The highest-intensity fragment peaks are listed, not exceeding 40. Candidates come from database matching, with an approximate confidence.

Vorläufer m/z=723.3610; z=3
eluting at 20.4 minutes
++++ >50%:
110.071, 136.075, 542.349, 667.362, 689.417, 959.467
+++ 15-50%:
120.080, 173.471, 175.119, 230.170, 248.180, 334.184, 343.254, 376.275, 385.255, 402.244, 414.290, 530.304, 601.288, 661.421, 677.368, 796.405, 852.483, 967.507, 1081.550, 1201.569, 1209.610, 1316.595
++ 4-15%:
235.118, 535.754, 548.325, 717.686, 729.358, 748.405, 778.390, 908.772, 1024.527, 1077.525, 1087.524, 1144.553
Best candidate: (+229.16)-IAQFYN(+0.98)GGQYEHQNLR (prob. 0.99)
Modified residues: a TMT 6/10/11-plex tag on the N-terminus and deamidation on N6; Elemental formula: C94[13C]4H143N26[15N]O29; Monoisotopic mass: 2167.0650 Da; Share of listed intensity explained: 84%; Cleavages seen: 14 of 15; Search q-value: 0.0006; Taxon: Chaetomium thermophilum; Order not fixed by the main ion series: N14-L15
Assignments: 542.35 (b3), 689.42 (b4), 136.08 (Imm-Y), 667.36 (y5), 959.47 (y7), 110.07 (Imm-H), 967.51 (b6), 796.41 (y6), 530.30 (y4), 120.08 (Imm-F), 230.17 (intact tag), 1081.55 (b8), 175.12 (y1), 1316.60 (y11), 334.18 (y5(2+)), 1201.57 (y10), 414.29 (b2), 852.48 (b5), 1209.61 (b9), 601.29 (y10(2+)), 402.24 (y3), 661.42 (a4), 343.25 (b1), 778.39 (y6-18), 717.69 (precursor-17(3+)), 1024.53 (b7), 1144.55 (y9), 1087.52 (y8), 535.75 (y8-17(2+))

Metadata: The sample material stems from Thermochaetoides thermophila. The digesting enzyme was trypsin. Spectra were recorded on Q Exactive Plus using HCD fragmentation.